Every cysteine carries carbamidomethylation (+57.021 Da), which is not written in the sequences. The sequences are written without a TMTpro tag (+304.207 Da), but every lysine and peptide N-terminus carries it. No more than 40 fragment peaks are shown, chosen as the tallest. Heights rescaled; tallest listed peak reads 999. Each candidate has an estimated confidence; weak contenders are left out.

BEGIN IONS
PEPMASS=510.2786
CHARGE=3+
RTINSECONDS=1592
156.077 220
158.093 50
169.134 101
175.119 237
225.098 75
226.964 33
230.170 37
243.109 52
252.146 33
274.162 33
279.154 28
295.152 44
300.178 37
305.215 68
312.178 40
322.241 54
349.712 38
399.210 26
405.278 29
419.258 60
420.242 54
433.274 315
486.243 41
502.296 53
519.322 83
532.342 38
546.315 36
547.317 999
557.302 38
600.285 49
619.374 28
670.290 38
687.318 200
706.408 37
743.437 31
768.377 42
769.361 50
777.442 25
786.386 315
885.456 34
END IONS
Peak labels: y1 (175.119), y2 (312.178), y3 (399.210), y4 (486.243), y5 (600.285), y6 (687.318), y7 (786.386), y8 (885.456), b1 (433.274), b2 (547.317), b4 (743.437), y1-NH3 (158.093), y2-NH3 (295.152), y6-NH3 (670.290), y7-H2O (768.377), y7-NH3 (769.361), a1 (405.278), a2 (519.322), int(SH) (225.098), tag ion (305.215)
Best match: QNPVVSNSSHR (firm)
Chemical formula: C57[13C]7H106N20[15N]2O21; Calculated monoisotopic mass: 1527.8078 Da; Precursor mass error: +4.0 ppm; Matched intensity: 73%; From protein: Target of myb1 homolog (Chicken), isoform CRA_a (Tom1, A6JY95); Residues: 178-188; Organism: Rattus norvegicus; Observed mass: 1527.814 Da

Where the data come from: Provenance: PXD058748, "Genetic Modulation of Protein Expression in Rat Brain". The biological material was derived from Rattus norvegicus. Conditions of this sample: material: whole brain. The protease here was trypsin. Run on Orbitrap Fusion, fragmented with HCD.